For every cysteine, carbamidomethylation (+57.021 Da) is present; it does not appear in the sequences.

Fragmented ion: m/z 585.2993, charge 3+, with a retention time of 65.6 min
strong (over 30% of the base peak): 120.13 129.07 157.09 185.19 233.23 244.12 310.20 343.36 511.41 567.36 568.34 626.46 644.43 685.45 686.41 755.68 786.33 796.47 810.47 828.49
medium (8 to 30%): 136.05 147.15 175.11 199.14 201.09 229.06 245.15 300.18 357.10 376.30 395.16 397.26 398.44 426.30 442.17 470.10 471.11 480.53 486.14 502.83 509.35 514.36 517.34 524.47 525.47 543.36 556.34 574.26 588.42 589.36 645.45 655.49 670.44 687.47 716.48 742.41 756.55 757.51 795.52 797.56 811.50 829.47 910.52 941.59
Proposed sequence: KLADDTPSLQPFMYK
Probability correct: 0.99
Runners-up: none close
Mods: none | Mass error: +0.2 ppm | Matched intensity: 31% | Bonds covered: 8 of 14 | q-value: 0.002 | Protein match: Transmembrane protein (TGME49_229920, A0A125YS26) | Residues: 175-189 | Order not fixed by the main ion series: K1-D5, P7-S8, F12-M13
Fragment ions: 120.13 imm(F), 136.05 imm(Y), 147.15 y1, 310.20 y2, 343.36 y5(2+), 543.36 b5, 588.42 y4, 644.43 b6, 685.45 y5, 686.41 y5 M+1, 795.52 y6-18 or b14-18(2+), 828.49 b8, 829.47 b8 M+1, 941.59 b9

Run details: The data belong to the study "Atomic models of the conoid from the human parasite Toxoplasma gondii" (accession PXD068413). The origin of the sample is Toxoplasma gondii. Proteolysis was carried out with trypsin. Source instrument: Orbitrap Eclipse. Expect fragment mass errors of up to 0.5 m/z.